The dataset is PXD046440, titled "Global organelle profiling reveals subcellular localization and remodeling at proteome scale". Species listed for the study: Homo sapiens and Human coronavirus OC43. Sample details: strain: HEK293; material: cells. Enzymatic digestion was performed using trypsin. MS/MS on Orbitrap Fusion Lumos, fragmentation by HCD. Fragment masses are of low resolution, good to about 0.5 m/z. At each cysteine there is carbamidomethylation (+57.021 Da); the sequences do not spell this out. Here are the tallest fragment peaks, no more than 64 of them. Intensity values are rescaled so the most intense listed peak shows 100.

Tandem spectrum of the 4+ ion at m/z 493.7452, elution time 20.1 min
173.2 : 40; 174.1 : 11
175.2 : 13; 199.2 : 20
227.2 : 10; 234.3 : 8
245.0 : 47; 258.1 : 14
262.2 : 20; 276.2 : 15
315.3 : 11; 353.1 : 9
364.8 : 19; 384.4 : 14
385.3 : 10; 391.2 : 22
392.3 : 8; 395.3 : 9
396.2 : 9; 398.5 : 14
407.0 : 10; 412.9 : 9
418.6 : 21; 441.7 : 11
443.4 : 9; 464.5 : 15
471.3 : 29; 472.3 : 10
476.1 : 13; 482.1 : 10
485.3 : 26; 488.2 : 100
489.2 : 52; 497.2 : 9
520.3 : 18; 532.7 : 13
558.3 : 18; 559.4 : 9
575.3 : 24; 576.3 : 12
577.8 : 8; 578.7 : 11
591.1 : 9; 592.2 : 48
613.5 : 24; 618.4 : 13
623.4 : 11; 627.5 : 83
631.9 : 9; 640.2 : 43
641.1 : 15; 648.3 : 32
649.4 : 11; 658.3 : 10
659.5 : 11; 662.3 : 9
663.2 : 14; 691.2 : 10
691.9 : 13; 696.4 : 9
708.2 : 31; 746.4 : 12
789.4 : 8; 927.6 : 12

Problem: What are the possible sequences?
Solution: KGDGISPLREEAAGAEDEK, confident, 99%

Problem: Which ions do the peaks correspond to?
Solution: y2 at 276.2; y3 at 391.2; y4 at 520.3; y6 at 648.3; y12(2+) at 659.5; y13(2+) at 708.2; b5 at 471.3; b6 at 558.3; b11(2+) at 592.2; b12(2+) at 627.5; y2-H2O at 258.1; y3 isotope at 392.3; b5 isotope at 472.3; b6 isotope at 559.4; y6 isotope at 649.4